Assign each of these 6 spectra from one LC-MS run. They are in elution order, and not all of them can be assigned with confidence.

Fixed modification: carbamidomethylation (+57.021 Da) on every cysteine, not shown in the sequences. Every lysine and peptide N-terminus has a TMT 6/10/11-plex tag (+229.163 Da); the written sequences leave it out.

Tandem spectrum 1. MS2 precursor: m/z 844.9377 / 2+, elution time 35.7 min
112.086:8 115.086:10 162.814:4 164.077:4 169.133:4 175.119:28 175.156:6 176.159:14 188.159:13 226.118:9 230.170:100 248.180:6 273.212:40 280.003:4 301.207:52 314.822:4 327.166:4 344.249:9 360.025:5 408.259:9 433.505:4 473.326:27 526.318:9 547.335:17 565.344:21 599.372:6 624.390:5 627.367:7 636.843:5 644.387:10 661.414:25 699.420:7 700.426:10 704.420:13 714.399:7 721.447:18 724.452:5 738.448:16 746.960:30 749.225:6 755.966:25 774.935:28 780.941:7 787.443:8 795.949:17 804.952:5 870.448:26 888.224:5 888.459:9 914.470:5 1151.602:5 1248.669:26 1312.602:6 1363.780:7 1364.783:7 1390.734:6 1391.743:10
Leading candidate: APQTSSS(+79.97)PPPVRR
Match confidence: 0.90
Runners-up: APQTSS(+79.97)SPPPVRR (prob. 0.05)
The peaks do not settle the modification site.
Identified fragments, assuming the first:
- cleaved tag, 230.170
- b1+, 301.207
- a1+, 273.212
- y1+, 175.119
- b7-H3PO4+, 870.448
- y6+, 721.447
- internal-PPPVR, 547.335
- p-H3PO4++, 795.949
- y6-NH3+, 704.420
- b3+, 526.318
- immonium R-NH3, 112.086
- b4+, 627.367
- b5+, 714.399
- a4+, 599.372
- y5+, 624.390
- internal-PQT, 327.166

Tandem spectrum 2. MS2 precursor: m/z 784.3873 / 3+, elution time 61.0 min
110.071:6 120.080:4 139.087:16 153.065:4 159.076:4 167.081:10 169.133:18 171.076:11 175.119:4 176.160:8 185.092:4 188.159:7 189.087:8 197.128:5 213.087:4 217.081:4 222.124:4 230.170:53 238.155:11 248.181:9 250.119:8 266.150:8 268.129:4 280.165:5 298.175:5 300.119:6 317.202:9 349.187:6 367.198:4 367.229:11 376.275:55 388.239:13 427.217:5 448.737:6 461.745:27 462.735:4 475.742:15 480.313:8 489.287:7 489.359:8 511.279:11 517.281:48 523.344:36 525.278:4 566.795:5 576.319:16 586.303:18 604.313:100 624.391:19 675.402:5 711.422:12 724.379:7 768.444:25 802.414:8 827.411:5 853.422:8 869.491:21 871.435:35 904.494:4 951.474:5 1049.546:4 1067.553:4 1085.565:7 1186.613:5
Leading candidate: SAESPTS(+79.97)PVTSETGSTFK
Match confidence: 0.95
Runners-up: -
Identified fragments:
- b4+, 604.313
- y1+, 376.275
- cleaved tag, 230.170
- b3+, 517.281
- y2+, 523.344
- b7-H3PO4+, 871.435
- y5+, 768.444
- y6+, 869.491
- y3+, 624.391
- internal-PV-CO, 169.133
- b4-H2O+, 586.303
- a4+, 576.319
- b2+, 388.239
- y4+, 711.422
- internal-TS-H2O, 171.076
- internal-SP-H2O, 167.081
- b1+, 317.202
- internal-TS, 189.087
- b6+, 802.414
- y8+, 1085.565
- a3+, 489.287
- internal-PVT-H2O, 280.165
- y9+, 1186.613
- internal-PVT, 298.175
- internal-PV, 197.128
- internal-ES, 217.081
- b9-H3PO4+, 1067.553
- immonium F, 120.080
- internal-TG, 159.076
- internal-SP, 185.092

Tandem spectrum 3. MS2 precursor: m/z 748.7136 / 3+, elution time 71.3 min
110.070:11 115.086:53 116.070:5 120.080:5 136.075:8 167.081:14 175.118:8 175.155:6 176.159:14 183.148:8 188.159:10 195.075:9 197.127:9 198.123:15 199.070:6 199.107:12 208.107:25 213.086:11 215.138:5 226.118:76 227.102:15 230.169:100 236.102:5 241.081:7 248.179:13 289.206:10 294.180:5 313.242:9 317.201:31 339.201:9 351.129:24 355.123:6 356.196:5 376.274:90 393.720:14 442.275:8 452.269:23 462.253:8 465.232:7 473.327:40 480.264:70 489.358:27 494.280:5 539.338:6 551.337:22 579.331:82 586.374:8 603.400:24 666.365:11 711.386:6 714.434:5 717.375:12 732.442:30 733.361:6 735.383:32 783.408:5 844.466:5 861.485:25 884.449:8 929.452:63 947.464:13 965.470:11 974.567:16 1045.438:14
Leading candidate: SYVSS(+79.97)PDPQLEENLK
Match confidence: 0.98
Runners-up: -
Identified fragments:
- cleaved tag, 230.169
- y1+, 376.274
- b3+, 579.331
- internal-PQ, 226.118
- b2+, 480.264
- b5-H3PO4+, 735.383
- b1+, 317.201
- y4+, 732.442
- y2+, 489.358
- y5+, 861.485
- y3+, 603.400
- a2+, 452.269
- a3+, 551.337
- y6+, 974.567
- internal-PQ-CO, 198.123
- b7+, 1045.438
- b7-H3PO4+, 947.464
- internal-PD, 213.086
- b4+, 666.365
- a1+, 289.206
- internal-PQL, 339.201
- b2-H2O+, 462.253
- y3-NH3+, 586.374
- immonium Y, 136.075
- y5-NH3+, 844.466
- y4-H2O+, 714.434

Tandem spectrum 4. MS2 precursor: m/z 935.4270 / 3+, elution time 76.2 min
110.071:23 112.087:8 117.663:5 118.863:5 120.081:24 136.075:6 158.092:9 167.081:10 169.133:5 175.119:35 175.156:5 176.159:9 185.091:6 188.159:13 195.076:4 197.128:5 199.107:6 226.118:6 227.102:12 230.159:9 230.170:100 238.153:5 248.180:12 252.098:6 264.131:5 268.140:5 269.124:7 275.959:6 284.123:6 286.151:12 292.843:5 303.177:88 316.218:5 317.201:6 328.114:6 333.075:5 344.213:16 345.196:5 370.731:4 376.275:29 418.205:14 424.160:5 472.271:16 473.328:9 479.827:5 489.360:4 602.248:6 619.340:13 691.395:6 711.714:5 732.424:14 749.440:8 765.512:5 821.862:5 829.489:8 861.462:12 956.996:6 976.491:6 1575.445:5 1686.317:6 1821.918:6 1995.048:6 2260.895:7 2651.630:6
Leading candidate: NQFLENEDTKFS(+79.97)LS(+79.97)DDQR
Match confidence: 0.50
Runners-up: NQFLENEDT(+79.97)KFSLS(+79.97)DDQR (prob. 0.40); NQFLENEDT(+79.97)KFS(+79.97)LSDDQR (prob. 0.05)
The peaks do not settle the modification site.
Identified fragments, assuming the first:
- cleaved tag, 230.170
- y2+, 303.177
- y1+, 175.119
- immonium F, 120.081
- b1+, 344.213
- b2+, 472.271
- b4+, 732.424
- y3+, 418.205
- b3+, 619.340
- y2-NH3+, 286.151
- b5+, 861.462
- y1-NH3+, 158.092
- immonium R-NH3, 112.087
- y5-H3PO4+, 602.248
- a1+, 316.218

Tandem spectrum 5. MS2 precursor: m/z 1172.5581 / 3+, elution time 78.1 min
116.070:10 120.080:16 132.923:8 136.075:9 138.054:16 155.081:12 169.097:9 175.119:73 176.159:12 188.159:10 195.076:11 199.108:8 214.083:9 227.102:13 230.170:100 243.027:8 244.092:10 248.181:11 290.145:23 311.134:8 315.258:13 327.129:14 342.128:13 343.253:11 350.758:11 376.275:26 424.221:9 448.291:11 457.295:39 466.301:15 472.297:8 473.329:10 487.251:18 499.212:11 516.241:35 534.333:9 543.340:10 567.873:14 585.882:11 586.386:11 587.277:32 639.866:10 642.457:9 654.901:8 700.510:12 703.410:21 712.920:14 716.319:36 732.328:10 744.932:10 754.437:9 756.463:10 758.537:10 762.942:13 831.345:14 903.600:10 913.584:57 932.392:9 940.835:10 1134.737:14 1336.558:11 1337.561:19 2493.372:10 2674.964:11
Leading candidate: IKGSS(+79.97)PGIQDTLEAEDGAFETDEAPEDR
Match confidence: 0.75
Runners-up: IKGS(+79.97)SPGIQDTLEAEDGAFETDEAPEDR (prob. 0.20)
The peaks do not settle the modification site.
Identified fragments, assuming the first:
- cleaved tag, 230.170
- y1+, 175.119
- b5-H3PO4+, 913.584
- b5-H3PO4++, 457.295
- y6+, 716.319
- y4+, 516.241
- y5+, 587.277
- y2+, 290.145
- immonium F, 120.080
- y7+, 831.345
- b11-H3PO4++, 762.942
- internal-PED, 342.128
- a1+, 315.258
- internal-PE, 227.102
- internal-PG, 155.081
- b2+, 700.510
- b1+, 343.253
- y12+, 1336.558
- y4-NH3+, 499.212
- b2++, 350.758
- internal-QD, 244.092
- b8++, 639.866
- internal-AP, 169.097
- y8+, 932.392
- b7-H3PO4++, 534.333
- internal-PE-CO, 199.108
- b9-H3PO4++, 654.901

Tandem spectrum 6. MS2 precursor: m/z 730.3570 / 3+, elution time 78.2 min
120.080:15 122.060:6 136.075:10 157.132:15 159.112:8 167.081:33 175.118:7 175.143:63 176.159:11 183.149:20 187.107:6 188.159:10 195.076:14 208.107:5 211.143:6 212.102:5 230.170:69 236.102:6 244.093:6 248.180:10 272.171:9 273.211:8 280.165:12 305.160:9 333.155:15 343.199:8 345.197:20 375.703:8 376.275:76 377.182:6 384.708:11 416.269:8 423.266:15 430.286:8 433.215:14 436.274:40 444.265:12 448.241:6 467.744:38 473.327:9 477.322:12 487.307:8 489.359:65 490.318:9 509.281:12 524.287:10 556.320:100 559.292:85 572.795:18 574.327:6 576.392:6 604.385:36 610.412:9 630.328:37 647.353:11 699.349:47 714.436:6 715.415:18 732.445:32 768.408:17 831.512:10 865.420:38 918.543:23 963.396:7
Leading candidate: DVDAS(+79.97)PS(+79.97)PLSVQDLK
Match confidence: 0.99
Runners-up: -
Identified fragments:
- b3+, 559.292
- y1+, 376.275
- cleaved tag, 230.170
- y2+, 489.359
- b5-H3PO4+, 699.349
- b4+, 630.328
- y3+, 604.385
- y4+, 732.445
- y6+, 918.543
- b1+, 345.197
- y4-NH3+, 715.415
- b2+, 444.265
- y5+, 831.512
- b7-H3PO4+, 963.396
- y4-H2O+, 714.436

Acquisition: Source species: Homo sapiens. The sample: strain: KKU-100; material: biliary tract cancer cells; extract: IMAC phosphopeptide enrichment. The proteins were cleaved with trypsin. Data were collected on Q Exactive.